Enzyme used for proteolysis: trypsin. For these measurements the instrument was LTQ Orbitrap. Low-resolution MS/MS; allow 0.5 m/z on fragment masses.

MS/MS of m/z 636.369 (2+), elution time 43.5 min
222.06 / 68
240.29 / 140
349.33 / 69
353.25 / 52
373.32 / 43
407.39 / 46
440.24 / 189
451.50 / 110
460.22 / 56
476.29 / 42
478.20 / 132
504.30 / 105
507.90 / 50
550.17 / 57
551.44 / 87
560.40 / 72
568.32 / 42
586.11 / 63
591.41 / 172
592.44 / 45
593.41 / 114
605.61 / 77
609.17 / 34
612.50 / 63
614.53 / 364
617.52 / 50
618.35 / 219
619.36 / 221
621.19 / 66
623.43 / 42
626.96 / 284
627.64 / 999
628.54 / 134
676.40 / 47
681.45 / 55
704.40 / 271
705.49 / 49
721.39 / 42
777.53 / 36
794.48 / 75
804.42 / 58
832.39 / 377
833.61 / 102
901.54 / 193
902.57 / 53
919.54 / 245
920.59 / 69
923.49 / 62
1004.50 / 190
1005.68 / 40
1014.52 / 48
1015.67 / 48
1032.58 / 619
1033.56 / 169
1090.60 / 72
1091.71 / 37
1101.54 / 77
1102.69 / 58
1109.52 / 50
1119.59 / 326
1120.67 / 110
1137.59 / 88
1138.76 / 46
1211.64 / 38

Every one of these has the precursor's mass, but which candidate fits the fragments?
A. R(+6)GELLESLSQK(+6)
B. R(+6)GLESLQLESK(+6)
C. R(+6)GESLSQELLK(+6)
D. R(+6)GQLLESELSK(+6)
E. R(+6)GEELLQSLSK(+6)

Candidate E.

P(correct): 0.99
Identified fragments: {"627.64": "p-18^2+", "1032.58": "b9", "832.39": "b7", "1119.59": "b10", "704.40": "b6", "919.54": "b8", "901.54": "b8-18", "440.24": "y4", "591.41": "b5", "1033.56": "b9 isotope", "240.29": "y2", "478.20": "b4", "1120.67": "b10 isotope", "551.44": "b10-18^2+ or y5-17", "1101.54": "b10-18", "794.48": "y7", "349.33": "b3", "920.59": "b8 isotope", "222.06": "y2-18", "923.49": "y8", "804.42": "a7", "460.22": "b4-18", "681.45": "y6", "353.25": "y3", "1109.52": "y10", "705.49": "b6 isotope", "1015.67": "b9-17", "1014.52": "b9-18", "676.40": "a6", "592.44": "b5 isotope", "568.32": "y5", "777.53": "y7-17"}